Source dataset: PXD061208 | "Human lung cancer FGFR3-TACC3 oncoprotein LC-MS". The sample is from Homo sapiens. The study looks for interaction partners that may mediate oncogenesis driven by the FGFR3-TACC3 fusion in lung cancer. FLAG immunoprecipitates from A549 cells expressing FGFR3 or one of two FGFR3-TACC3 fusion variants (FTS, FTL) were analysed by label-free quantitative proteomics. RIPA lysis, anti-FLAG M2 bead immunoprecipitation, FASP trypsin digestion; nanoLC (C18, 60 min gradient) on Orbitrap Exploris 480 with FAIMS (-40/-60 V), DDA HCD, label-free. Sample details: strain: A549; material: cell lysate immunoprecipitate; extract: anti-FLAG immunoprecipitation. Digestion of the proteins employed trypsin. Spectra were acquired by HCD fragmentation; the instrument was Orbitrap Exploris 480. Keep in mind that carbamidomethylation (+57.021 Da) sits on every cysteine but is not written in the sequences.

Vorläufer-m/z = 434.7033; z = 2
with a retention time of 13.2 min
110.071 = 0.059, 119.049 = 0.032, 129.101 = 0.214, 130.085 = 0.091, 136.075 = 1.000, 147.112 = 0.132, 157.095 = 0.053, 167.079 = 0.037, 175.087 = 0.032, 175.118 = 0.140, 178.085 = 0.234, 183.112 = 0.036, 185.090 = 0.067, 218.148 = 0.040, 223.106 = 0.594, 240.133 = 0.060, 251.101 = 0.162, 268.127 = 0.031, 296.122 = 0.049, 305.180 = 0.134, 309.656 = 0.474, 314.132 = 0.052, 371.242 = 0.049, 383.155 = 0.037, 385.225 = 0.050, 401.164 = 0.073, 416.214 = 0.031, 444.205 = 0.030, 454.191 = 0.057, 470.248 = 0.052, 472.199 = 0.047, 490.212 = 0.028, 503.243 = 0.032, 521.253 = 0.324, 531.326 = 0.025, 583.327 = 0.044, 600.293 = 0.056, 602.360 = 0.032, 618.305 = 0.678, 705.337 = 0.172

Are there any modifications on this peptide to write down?
No, none to report.

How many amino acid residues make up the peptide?
Peptide length = 8 residues.

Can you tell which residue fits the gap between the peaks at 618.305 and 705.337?
Gap of 87.032 observed, consistent with residue mass 87.032 for serine (S).

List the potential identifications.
{"YSPSESAK": "99%"}

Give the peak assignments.
y(1)-H2O at 129.101, y(1)-NH3 at 130.085, Imm-Y at 136.075, y(1) at 147.112, SP-CO internal at 157.095, SP-H2O internal at 167.079, SP internal at 185.090, y(2) at 218.148, a(2) at 223.106, b(2) at 251.101, PSE-H2O internal at 296.122, y(3) at 305.180, y(6)²⁺ at 309.656, PSE internal at 314.132, SPSE internal at 401.164, y(4)-H2O at 416.214, PSESA internal at 472.199, y(5)-H2O at 503.243, y(5) at 521.253, y(6)-H2O at 600.293, y(6) at 618.305, y(7) at 705.337

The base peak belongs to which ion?
That peak, m/z 136.075, is Imm-Y: the immonium ion of tyrosine.